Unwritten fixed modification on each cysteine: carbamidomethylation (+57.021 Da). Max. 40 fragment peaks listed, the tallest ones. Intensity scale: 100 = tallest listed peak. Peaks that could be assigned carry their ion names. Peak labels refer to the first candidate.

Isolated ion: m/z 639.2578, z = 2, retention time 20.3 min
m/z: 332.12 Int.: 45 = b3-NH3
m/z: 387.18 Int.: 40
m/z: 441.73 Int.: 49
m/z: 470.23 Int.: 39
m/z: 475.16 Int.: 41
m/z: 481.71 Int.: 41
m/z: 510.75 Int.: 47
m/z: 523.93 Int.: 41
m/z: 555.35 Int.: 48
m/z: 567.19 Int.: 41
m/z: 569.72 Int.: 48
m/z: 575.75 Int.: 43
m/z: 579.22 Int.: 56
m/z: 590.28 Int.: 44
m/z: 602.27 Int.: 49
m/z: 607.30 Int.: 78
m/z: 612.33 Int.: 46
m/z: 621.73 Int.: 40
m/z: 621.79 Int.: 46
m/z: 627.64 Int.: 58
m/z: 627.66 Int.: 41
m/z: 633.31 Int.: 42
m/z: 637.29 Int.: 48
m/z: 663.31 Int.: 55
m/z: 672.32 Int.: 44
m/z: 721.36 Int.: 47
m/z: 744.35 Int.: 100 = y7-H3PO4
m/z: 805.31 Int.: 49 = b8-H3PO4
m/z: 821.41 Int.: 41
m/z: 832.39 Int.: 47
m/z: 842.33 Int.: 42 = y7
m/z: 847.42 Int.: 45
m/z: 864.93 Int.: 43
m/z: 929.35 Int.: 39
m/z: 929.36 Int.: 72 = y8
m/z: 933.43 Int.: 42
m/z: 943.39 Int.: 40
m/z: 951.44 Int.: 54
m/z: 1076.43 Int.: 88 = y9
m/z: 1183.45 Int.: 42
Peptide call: SNFSNS[+79.9663]ADDIK
Conf.: very likely, 90%
Monoisotopic mass: 1276.4973 Da
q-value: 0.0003
Protein's organism: Homo sapiens
Measured neutral mass: 1276.501 Da

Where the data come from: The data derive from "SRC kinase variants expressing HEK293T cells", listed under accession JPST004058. Organism of origin: Homo sapiens. The digest was prepared with trypsin.